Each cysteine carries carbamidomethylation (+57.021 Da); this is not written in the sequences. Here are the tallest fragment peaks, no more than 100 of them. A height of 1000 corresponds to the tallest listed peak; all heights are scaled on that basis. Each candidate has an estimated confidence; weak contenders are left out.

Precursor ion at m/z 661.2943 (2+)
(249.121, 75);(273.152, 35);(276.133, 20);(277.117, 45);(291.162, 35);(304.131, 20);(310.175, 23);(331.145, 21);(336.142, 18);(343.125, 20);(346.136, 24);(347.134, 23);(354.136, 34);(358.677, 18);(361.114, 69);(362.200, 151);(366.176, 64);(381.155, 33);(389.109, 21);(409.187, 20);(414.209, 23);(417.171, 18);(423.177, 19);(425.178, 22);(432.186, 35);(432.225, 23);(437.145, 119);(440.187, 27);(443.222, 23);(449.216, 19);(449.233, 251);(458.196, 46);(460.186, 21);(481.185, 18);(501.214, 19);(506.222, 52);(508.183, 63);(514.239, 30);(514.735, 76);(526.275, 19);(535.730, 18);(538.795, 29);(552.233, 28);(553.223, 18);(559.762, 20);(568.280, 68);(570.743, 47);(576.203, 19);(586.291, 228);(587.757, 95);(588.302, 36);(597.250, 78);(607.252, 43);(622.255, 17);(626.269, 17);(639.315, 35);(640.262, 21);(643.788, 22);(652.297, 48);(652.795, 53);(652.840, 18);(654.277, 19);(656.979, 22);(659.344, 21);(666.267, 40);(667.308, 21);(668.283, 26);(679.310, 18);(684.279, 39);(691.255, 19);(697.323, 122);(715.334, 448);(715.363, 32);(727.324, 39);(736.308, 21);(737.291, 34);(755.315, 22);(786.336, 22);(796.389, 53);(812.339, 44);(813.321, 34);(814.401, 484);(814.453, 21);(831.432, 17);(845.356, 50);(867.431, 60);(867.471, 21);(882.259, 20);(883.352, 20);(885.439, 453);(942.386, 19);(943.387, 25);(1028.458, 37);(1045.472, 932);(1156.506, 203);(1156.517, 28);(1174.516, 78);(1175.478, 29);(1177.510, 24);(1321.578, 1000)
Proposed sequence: FECAVEHSAGSK, probability 0.99
Modifications: only the fixed ones
Chemical formula: C55H84N16O20S
Theoretical neutral mass: 1320.5769 Da
Precursor mass error: -2.1 ppm
Backbone bonds with an ion: 10 of 11
Order taken from the database: G10-S11
Peak identities:
- 1321.578: precursor
- 1045.472: y10
- 814.401: y8
- 885.439: y9
- 715.334: y7
- 449.233: y5
- 586.291: y6
- 1156.506: y11-H2O
- 362.200: y4
- 697.323: y7-H2O
- 437.145: b3
- 587.757: y11++
- 1174.516: y11
- 249.121: a2
- 361.114: int ECA
- 568.280: y6-H2O
- 366.176: int VEH
- 508.183: b4
- 867.431: y9-H2O
- 796.389: y8-H2O
- 277.117: b2
- 607.252: b5
- 273.152: y3-H2O
- 291.162: y3
- 354.136: int EHS
- 514.239: y10-H2O++
- 1175.478: b11
- 443.222: y9++
- 425.178: int EHSA
- 460.186: int ECAV

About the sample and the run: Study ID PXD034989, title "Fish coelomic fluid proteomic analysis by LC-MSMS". Proteins were subjected to digestion with trypsin. Data acquired on timsTOF Pro.